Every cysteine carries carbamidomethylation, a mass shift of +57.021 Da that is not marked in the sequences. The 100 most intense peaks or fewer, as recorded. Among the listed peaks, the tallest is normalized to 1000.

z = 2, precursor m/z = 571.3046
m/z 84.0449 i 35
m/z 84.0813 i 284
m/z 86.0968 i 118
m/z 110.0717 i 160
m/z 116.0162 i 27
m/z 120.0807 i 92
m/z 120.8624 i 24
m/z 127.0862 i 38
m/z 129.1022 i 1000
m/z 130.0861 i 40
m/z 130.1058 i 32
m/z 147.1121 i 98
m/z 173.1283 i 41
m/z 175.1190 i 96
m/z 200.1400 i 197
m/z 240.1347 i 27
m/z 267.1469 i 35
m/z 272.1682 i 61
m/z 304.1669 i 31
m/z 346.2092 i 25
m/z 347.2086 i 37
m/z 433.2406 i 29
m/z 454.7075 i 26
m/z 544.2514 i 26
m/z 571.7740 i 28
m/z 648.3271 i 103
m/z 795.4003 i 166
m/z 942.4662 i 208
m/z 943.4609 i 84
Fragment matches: Q-NH3 immonium 84.0449, K-NH3 immonium 84.0813, F immonium 120.0807, y1-H2O 129.1022, y1-NH3 130.0861, y1-H2O iso1 130.1058, y1 147.1121, b2 200.1400, y3 346.2092, b3 347.2086, y4 433.2406, y6 648.3271, y7 795.4003, y8 942.4662
Candidates: {"AKFFSQSAQK": "99%"}
Formula: C52H80N14O15
Calculated monoisotopic mass: 1140.5928 Da
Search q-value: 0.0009
Protein: Large ribosomal subunit protein uL15 (DPMN_008500, A0A9D4RZA9)
Protein positions: 125-134
Taxon: Dreissena polymorpha
Residues the ladder does not order: A1-K2, S5-Q6, A8-Q9

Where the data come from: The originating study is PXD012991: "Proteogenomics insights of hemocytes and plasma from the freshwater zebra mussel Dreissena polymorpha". Species sampled: Dreissena polymorpha. Enzyme used for proteolysis: trypsin. Instrument: Q Exactive.